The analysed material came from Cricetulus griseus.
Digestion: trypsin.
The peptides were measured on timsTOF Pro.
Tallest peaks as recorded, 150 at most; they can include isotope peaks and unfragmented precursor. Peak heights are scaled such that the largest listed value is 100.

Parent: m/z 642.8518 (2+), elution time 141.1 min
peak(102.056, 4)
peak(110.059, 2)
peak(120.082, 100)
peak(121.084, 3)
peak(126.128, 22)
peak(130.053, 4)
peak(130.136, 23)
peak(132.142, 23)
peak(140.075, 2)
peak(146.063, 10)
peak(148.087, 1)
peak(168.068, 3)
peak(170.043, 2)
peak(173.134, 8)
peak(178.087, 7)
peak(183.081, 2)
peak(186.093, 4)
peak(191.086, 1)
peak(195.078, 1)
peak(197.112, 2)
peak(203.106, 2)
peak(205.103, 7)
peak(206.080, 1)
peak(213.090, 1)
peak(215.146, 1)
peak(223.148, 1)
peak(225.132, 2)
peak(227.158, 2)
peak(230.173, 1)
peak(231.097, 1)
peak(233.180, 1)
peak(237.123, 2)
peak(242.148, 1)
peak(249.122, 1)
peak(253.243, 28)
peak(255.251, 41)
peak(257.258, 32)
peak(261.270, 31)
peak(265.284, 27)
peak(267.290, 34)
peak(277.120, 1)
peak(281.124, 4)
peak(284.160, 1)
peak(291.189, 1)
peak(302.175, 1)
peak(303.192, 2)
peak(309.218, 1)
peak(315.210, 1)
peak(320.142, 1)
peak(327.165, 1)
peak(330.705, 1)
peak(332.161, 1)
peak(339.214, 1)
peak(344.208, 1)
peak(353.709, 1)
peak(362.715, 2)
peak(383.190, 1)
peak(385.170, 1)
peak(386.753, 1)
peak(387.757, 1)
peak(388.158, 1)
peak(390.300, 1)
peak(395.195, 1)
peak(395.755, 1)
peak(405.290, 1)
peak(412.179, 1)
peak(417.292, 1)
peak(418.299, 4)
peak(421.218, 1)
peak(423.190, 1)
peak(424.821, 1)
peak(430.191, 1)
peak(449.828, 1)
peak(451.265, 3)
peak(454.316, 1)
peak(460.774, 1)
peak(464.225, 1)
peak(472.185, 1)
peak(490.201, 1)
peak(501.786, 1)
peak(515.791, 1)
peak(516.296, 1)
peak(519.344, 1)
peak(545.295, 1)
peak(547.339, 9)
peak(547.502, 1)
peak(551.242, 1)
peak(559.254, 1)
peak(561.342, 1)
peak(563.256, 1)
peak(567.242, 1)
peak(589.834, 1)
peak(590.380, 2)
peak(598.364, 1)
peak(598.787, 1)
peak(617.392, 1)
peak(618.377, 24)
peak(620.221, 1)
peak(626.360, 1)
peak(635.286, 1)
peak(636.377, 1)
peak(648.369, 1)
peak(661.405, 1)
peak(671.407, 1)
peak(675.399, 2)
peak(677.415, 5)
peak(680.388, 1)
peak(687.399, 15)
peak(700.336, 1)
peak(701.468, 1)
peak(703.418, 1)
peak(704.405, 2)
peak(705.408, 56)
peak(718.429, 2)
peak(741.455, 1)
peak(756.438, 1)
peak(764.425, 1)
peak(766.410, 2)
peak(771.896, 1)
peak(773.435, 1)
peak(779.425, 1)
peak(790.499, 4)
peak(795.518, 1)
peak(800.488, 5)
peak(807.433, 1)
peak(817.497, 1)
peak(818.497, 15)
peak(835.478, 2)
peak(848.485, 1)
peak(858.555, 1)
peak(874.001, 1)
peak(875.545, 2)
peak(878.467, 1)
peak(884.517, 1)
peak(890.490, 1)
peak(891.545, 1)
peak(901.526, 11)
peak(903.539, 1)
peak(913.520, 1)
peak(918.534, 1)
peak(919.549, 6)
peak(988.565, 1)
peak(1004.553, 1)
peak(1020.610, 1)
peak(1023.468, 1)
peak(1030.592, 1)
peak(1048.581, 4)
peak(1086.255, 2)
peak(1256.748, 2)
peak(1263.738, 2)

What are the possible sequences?
[TMTpro]-LEASITEFA
Match probability: 99%
Close rivals: -

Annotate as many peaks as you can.
102.056 is imm. E | 120.082 is imm. F | 121.084 is imm. F M+1 | 126.128 is reporter | 130.136 is reporter | 132.142 is reporter | 231.097 is int TE | 237.123 is y2 | 249.122 is int EF-CO | 277.120 is int EF | 390.300 is a1 | 418.299 is b1 | 519.344 is a2 | 547.339 is b2 | 590.380 is a3 | 618.377 is b3 | 677.415 is a4 | 687.399 is b4-H2O | 705.408 is b4 | 790.499 is a5 | 800.488 is b5-H2O | 818.497 is b5 | 891.545 is a6 | 901.526 is b6-H2O | 919.549 is b6 | 1048.581 is b7

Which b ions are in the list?
b1, b2, b3, b4, b5, b6 and b7.

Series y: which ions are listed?
y2.